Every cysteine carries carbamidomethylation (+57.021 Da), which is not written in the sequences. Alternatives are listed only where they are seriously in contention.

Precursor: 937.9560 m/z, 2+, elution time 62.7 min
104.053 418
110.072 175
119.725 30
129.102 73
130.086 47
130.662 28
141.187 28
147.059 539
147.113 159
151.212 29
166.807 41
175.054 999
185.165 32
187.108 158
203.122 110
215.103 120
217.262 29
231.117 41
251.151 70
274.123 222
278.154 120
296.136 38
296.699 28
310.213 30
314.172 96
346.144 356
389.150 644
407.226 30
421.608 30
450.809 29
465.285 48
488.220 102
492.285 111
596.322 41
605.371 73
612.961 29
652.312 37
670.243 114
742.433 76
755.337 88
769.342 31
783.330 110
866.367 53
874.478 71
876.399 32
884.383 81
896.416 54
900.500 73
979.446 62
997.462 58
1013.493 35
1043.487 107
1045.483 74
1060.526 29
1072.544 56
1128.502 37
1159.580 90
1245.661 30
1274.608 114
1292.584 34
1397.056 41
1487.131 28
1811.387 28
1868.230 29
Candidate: (carb)-MVDVLDSGDSAHLTLMK
Probability correct: 0.99
Formula: C78H131N21O28S2 | Precursor mass error: +3.2 ppm | Share of listed intensity explained: 68% | Taxon: Homo sapiens | Order taken from the database: G8-D9, S10-A11, T14-L15
Annotation: 104.053 (immonium M), 110.072 (immonium H), 129.102 (y1-H2O), 130.086 (y1-NH3), 147.059 (a1), 147.113 (y1), 175.054 (b1), 187.108 (int. VD-CO), 215.103 (int. VD), 251.151 (int. HL), 274.123 (b2), 278.154 (y2), 296.136 (int. SAH), 314.172 (int. VDV), 389.150 (b3), 465.285 (int. HLTL), 488.220 (b4), 492.285 (y4), 605.371 (y5), 742.433 (y6), 900.500 (y8), 1072.544 (y10), 1159.580 (y11), 1274.608 (y12)

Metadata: Species of origin: Homo sapiens. Conditions of this sample: clinical group: histologically normal; time: adult; material: monocytes; extract: basic reversed-phase peptide fractionation; method: basic reversed-phase fractionation, LTQ Orbitrap Velos; fraction: 12. Fragmentation technique: HCD.